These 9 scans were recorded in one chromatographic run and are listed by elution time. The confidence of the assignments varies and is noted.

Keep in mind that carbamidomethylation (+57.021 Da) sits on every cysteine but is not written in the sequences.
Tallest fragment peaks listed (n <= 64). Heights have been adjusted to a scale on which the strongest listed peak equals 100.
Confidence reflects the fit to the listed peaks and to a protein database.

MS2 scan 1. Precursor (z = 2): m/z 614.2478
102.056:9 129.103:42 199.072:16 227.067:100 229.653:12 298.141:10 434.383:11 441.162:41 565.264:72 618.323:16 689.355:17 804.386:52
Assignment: (ac)-S(ph)DVDADEARK, probability 0.90
Modified residues: acetylation on the N-terminus and phosphorylation on S1
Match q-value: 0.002
Observed mass: 1226.481 Da
Residues whose order the peaks leave open: S1-V3, D6-K10
Fragment matches:
618.323,y5
689.355,y6
804.386,y7
129.103,y1-H2O
227.067,b2-H3PO4
441.162,b4-H3PO4
565.264,prec-H3PO4++
102.056,imm E

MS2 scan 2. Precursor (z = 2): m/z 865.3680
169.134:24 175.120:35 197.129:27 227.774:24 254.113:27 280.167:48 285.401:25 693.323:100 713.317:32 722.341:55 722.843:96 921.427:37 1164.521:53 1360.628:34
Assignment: TST(ph)PVNEEVSQSESR, probability 0.80 / TS(ph)TPVNEEVSQSESR, probability 0.05
Observed mass: 1728.721 Da
Fragment matches under the best match:
175.120,y1
693.323,y6
921.427,y8
1164.521,y10
1360.628,y12
722.341,y13-H3PO4++
169.134,int PV-CO
197.129,int PV
722.843,y13-H3PO4++ iso1

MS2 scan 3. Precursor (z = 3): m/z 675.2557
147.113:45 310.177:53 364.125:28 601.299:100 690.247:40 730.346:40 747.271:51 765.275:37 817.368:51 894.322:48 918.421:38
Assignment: (ac)-S(ph)DHENTGENTSEYQYK, probability 0.95
Modified residues: acetylation on the N-terminus and phosphorylation on S1
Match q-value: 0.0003
Observed mass: 2022.745 Da
Residues whose order the peaks leave open: S1-N9, Y13-Q14
Fragment matches:
147.113,y1
310.177,y2
601.299,y4
730.346,y5
817.368,y6
918.421,y7
364.125,b3-H3PO4
765.275,b7-H3PO4
894.322,b8-H3PO4

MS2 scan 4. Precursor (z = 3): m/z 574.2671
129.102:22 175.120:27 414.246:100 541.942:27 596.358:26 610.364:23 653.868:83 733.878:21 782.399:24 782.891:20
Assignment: SS(ph)CDSLRPQPVPAAR, probability 0.45 / S(ph)SCDSLRPQPVPAAR, probability 0.45
Observed mass: 1719.779 Da
Fragment matches under the best match:
175.120,y1
414.246,y4
610.364,y6
596.358,y11++
653.868,y12++
733.878,y13++

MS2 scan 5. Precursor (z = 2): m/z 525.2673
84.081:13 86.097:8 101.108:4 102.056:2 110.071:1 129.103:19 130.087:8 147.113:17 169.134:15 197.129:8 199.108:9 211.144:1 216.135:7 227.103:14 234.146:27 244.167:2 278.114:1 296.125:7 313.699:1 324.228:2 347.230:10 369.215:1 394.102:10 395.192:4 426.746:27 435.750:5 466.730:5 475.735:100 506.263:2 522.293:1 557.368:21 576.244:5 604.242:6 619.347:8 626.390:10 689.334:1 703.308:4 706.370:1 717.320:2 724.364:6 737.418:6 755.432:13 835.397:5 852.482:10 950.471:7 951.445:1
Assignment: VPES(ph)PLLSK, probability 0.99
Modified residues: phosphorylation on S4
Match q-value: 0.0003
Observed mass: 1048.520 Da
Residues whose order the peaks leave open: P5-L6
Fragment matches:
147.113,y1
234.146,y2
347.230,y3
557.368,y5
724.364,y6
950.471,y8
475.735,y8++
197.129,b2
703.308,b6
129.103,y1-H2O
130.087,y1-NH3
216.135,y2-H2O
626.390,y6-H3PO4
313.699,y6-H3PO4++
755.432,y7-H3PO4
835.397,y7-H2O
852.482,y8-H3PO4
426.746,y8-H3PO4++
466.730,y8-H2O++
395.192,b4-H3PO4
169.134,a2
199.108,int PE-CO
211.144,int PL
227.103,int PE
324.228,int PLL
394.102,int PES(ph)
604.242,int PES(ph)PL
717.320,int PES(ph)PLL
84.081,imm K-NH3
86.097,imm L/I
101.108,imm K
102.056,imm E

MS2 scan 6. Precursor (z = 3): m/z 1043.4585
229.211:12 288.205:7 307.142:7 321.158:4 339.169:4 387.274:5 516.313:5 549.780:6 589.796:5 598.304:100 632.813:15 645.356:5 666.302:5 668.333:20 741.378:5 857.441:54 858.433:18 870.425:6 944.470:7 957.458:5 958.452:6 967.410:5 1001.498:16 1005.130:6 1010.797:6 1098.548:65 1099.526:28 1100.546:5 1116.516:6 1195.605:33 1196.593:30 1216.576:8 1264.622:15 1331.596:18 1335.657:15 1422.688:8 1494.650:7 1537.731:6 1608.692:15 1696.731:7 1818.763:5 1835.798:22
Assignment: KPVESAEESSATDYNSAS(ph)PPGSPDEEVLR, probability 0.99
Modified residues: phosphorylation on S18
Observed mass: 3127.354 Da
Residues whose order the peaks leave open: K1-E7, S10-T12, S16-S18, P23-D24, L28-R29
Fragment matches:
288.205,y2
387.274,y3
516.313,y4
645.356,y5
857.441,y7
944.470,y8
1001.498,y9
1098.548,y10
549.780,y10++
1195.605,y11
598.304,y11++
741.378,b7
870.425,b8
957.458,b9
1216.576,b12
1331.596,b13
666.302,b13++
1494.650,b14
1608.692,b15
589.796,y11-NH3++
1264.622,y12-H3PO4
632.813,y12-H3PO4++
1335.657,y13-H3PO4
668.333,y13-H3PO4++
1422.688,y14-H3PO4
958.452,y18-H3PO4++
1835.798,b18-H3PO4
1010.797,prec-H3PO4+++
339.169,int PPGS

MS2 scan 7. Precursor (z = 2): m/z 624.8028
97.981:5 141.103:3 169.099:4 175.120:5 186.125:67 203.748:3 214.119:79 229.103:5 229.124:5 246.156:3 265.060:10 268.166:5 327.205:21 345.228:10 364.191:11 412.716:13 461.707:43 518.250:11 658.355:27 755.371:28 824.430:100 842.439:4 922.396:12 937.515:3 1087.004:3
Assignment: NVLPS(ph)PTDVAR, probability 0.99
Modified residues: phosphorylation on S5
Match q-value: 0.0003
Observed mass: 1247.591 Da
Residues whose order the peaks leave open: N1-V2, P4-S5, P6-D8
Fragment matches:
175.120,y1
246.156,y2
345.228,y3
658.355,y6
461.707,y8++
518.250,y9++
214.119,b2
327.205,b3
364.191,y7-H3PO4++
824.430,y8-H3PO4
412.716,y8-H3PO4++
937.515,y9-H3PO4
186.125,a2
265.060,int PS(ph)

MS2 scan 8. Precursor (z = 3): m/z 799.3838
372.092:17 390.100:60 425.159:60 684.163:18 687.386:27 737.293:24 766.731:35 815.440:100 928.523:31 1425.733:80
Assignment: SRT(ph)PTNPHPDDGLLGAGPSSALR, probability 0.50 / S(ph)RTPTNPHPDDGLLGAGPSSALR, probability 0.30 / SRTPT(ph)NPHPDDGLLGAGPSSALR, probability 0.10
Observed mass: 2395.130 Da
Fragment matches under the best match:
687.386,y7
815.440,y9
928.523,y10
1425.733,y15
425.159,b3
737.293,b6
766.731,prec-H3PO4+++

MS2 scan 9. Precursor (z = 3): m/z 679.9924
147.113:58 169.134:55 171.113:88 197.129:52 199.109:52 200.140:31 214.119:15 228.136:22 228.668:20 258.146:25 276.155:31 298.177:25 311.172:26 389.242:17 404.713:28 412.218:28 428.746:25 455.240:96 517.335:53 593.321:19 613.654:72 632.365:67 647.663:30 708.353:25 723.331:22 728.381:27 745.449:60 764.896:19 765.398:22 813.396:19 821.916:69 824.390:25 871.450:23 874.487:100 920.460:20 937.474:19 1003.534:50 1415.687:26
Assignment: TPVNLDDS(ph)LEEIDKIEK, probability 0.99
Modified residues: phosphorylation on S8
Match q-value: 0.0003
Observed mass: 2036.955 Da
Residues whose order the peaks leave open: T1-P2, L5-L9
Fragment matches:
147.113,y1
276.155,y2
389.242,y3
517.335,y4
632.365,y5
745.449,y6
874.487,y7
1003.534,y8
199.109,b2
298.177,b3
412.218,b4
258.146,y2-H2O
428.746,y7-H2O++
593.321,y10-H3PO4++
1415.687,y12-H3PO4
708.353,y12-H3PO4++
764.896,y13-H3PO4++
821.916,y14-H3PO4++
871.450,y15-H3PO4++
824.390,b8-H3PO4
937.474,b9-H3PO4
171.113,a2
169.134,int PV-CO
197.129,int PV
200.140,int NL-CO
214.119,int VN
228.136,int NL
311.172,int PVN
765.398,y13-H3PO4++ iso1

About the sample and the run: organism=Caenorhabditis elegans. The study asks how C. elegans encodes a learned salt concentration, and seeks neuronal targets of the kinase PKC-1. Neuron-specific proteins were biotinylated by pan-neuronal TurboID and enriched with streptavidin. Total and phosphopeptide profiles were then compared between pkc-1 loss-of-function mutants and worms expressing gain-of-function pkc-1 pan-neuronally, in triplicate. Sample conditions: material: whole animals, neuronal proteins labelled by TurboID; genotype: pan-neuronal pkc-1(A160E) gain of function; pan-neuronal TurboID; time: young adult; extract: streptavidin-enriched proteins, phosphopeptides. enzyme=trypsin. Tandem mass spectra were obtained on Q Exactive HF by means of HCD fragmentation.